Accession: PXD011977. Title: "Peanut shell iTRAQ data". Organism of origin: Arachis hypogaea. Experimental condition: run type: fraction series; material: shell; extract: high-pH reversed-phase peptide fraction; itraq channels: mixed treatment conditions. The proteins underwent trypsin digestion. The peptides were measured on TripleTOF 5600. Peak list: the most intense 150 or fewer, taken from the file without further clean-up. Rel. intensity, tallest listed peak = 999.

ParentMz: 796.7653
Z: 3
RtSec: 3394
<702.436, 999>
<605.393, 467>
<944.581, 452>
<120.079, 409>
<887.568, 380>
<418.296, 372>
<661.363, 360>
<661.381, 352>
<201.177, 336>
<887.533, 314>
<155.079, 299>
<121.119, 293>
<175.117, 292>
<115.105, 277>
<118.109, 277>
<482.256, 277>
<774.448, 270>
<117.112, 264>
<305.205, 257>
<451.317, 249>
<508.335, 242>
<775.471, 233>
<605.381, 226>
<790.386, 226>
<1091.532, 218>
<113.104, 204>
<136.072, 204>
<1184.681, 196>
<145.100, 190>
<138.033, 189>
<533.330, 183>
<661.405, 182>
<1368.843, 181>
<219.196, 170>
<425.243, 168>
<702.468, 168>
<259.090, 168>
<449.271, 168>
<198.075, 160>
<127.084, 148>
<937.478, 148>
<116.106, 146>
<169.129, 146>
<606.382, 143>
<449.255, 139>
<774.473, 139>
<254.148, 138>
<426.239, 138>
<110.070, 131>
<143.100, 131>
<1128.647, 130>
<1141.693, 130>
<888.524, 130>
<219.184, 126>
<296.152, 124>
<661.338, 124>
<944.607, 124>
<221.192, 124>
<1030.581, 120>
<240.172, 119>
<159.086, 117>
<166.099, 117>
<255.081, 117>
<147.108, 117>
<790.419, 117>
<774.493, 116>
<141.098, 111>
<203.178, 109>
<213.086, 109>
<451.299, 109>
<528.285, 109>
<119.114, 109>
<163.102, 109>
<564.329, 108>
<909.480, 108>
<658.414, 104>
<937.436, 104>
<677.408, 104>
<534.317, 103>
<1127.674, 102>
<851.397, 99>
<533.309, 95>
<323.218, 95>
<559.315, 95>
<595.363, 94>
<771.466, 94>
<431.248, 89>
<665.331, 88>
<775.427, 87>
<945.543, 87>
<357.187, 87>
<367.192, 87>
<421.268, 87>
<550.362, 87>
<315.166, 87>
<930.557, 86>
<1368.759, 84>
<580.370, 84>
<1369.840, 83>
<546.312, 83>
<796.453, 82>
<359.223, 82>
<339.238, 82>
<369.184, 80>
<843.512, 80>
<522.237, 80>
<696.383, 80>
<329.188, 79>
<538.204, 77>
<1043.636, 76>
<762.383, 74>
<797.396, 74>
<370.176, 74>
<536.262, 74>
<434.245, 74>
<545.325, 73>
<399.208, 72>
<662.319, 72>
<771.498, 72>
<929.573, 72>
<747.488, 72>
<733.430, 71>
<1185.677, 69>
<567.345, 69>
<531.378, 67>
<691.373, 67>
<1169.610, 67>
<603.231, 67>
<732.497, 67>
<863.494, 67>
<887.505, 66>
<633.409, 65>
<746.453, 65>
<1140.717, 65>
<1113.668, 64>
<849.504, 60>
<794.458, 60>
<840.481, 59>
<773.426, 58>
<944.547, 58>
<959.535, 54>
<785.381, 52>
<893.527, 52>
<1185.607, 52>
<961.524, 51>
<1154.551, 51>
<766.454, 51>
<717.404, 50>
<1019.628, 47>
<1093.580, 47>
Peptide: [iTRAQ8plex]-GSPN[Deamidated]EFPGIGPTSALLWLAR
Reliability: 0.70
Other possibilities: none of these (0.30)
Observed mass: 2387.274 Da
Annotated peaks: 113.104 tag reporter, 115.105 tag reporter, 116.106 tag reporter, 117.112 tag reporter, 118.109 tag reporter, 119.114 tag reporter, 121.119 tag reporter, 175.117 y1, 421.268 a2, 431.248 b2-H2O, 449.271 b2, 528.285 y4-NH3, 545.325 y4, 546.312 b3, 564.329 y10²⁺, 658.414 y5, 661.338 b4, 717.404 y14-H2O²⁺, 771.498 y6, 790.386 b5, 929.573 y8, 961.524 y18-H2O²⁺, 1091.532 b8, 1127.674 y10, 1184.681 y11, 1185.677 y11 isotope